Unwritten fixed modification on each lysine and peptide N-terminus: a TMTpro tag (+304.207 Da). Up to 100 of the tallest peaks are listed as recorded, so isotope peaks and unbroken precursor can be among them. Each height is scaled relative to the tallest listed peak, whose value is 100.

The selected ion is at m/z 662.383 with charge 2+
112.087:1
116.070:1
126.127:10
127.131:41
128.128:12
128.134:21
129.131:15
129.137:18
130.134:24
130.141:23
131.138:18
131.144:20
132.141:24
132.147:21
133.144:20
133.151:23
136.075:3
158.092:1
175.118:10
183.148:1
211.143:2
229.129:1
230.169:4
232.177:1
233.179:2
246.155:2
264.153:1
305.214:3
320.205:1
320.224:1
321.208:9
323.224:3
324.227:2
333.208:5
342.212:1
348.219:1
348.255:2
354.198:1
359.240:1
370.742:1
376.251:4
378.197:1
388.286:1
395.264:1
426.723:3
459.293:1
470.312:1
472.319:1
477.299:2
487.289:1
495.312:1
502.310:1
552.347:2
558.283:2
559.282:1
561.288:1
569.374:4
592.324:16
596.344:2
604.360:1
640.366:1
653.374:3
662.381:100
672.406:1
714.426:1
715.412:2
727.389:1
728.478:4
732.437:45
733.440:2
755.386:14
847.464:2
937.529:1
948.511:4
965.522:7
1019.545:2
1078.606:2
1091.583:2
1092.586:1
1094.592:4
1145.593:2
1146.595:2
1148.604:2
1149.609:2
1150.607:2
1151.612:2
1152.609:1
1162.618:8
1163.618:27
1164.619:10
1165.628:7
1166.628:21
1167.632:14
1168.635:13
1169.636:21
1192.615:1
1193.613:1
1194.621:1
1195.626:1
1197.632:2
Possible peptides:
1. ATDYPLIAR, 99%
Modified residues: only the fixed ones
Theoretical neutral mass: 1322.7519 Da
Explained intensity: 72%
Bond coverage: 8 of 8
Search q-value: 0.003
From protein: Ras association domain-containing protein 2 (RASSF2, P50749)
Protein positions: 237-245
Precursor neutral mass: 1322.751 Da
Matched peaks:
ion	m/z
imm(R-NH3)	112.087
tag reporter	126.127
tag reporter	127.131
tag reporter	128.128
tag reporter	128.134
tag reporter	129.131
tag reporter	129.137
tag reporter	130.134
tag reporter	130.141
tag reporter	131.138
tag reporter	131.144
tag reporter	132.141
tag reporter	132.147
tag reporter	133.144
tag reporter	133.151
imm(Y)	136.075
y1-NH3	158.092
y1	175.118
internal PL-CO	183.148
internal PL	211.143
y2-NH3	229.129
y2	246.155
whole tag	305.214
internal PLI	324.227
y3-NH3	342.212
a1	348.255
y3	359.240
b1	376.251
internal PLIA	395.264
y4	472.319
b2	477.299
internal YPLI	487.289
y5-NH3	552.347
y5	569.374
b3	592.324
precursor-H2O++	653.374
precursor++	662.381
y6-NH3	715.412
a4	727.389
y6	732.437
y6 iso1	733.440
b4	755.386
y7	847.464
a6	937.529
y8	948.511
b6	965.522
b7	1078.606

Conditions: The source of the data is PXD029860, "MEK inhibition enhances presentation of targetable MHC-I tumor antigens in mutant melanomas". organism=Homo sapiens. The study asks how MEK inhibition changes the repertoire of MHC-I-presented peptides in NRAS or BRAF mutant melanoma cell lines. Quantitative immunopeptidomics, with ubiquitination and protein expression profiling, compared MEK inhibitor-treated cells with controls to find upregulated tumor antigens that can then be targeted with pMHC-specific T cell engagers and antibody drug conjugates. Conditions of this sample: strain: SK-MEL-5; material: melanoma cells. Proteolysis was carried out with trypsin. MS/MS on Orbitrap Exploris 480, fragmentation by HCD.